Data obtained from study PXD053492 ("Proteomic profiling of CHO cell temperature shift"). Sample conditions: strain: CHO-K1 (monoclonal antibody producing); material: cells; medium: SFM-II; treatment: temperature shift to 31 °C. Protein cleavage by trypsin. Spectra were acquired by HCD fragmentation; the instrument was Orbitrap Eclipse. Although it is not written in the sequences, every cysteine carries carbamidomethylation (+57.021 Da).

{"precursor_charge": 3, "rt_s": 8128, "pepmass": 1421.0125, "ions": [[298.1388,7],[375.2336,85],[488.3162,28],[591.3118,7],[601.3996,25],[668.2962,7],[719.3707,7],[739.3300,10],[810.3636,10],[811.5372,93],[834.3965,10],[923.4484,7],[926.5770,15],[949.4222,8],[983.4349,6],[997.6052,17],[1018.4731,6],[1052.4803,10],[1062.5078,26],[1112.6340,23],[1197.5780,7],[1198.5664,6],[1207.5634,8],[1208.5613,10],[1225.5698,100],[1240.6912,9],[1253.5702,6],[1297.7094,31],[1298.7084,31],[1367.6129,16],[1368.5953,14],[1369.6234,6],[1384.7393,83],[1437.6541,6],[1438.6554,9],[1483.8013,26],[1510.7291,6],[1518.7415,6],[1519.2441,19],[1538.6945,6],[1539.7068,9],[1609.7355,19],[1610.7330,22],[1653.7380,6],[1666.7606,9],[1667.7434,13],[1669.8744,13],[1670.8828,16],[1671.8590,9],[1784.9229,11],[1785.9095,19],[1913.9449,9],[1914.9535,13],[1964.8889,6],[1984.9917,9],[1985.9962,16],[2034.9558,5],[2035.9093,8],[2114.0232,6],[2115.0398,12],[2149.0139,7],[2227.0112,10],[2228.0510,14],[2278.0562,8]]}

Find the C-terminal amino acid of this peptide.
Residue: arginine (R).

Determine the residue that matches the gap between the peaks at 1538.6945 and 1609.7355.
The step is 71.0410; alanine (A) has residue mass 71.0371 and matches it.

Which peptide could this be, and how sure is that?
  KSDLFQDDLYPDTAGPEAALEAEDWVSGQDADPILISLR, probability 99%

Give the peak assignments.
- PEA internal, 298.1388
- y3, 375.2336
- y4, 488.3162
- b5, 591.3118
- y5, 601.3996
- b6, 719.3707
- y7, 811.5372
- b7, 834.3965
- y8, 926.5770
- b8, 949.4222
- y9, 997.6052
- b9, 1062.5078
- y10, 1112.6340
- a10, 1197.5780
- b10-H2O, 1207.5634
- b10-NH3, 1208.5613
- b10, 1225.5698
- y11, 1240.6912
- y12, 1297.7094
- y12+i, 1298.7084
- y13, 1384.7393
- b12, 1437.6541
- b12+i, 1438.6554
- y14, 1483.8013
- y29^2, 1518.7415
- y29^2+i, 1519.2441
- b13, 1538.6945
- b13+i, 1539.7068
- b14, 1609.7355
- b14+i, 1610.7330
- b15, 1666.7606
- y15, 1669.8744
- y15+i, 1670.8828
- y16, 1784.9229
- y17, 1913.9449
- y17+i, 1914.9535
- y18, 1984.9917
- y18+i, 1985.9962
- y19, 2114.0232
- y19+i, 2115.0398

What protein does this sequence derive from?
Coronin (Coro1b, G3I3Z5), residues 355 to 393.

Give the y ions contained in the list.
y3, y4, y5, y7, y8, y9, y10, y11, y12, y13, y14, y15, y16, y17, y18, y19 and y29.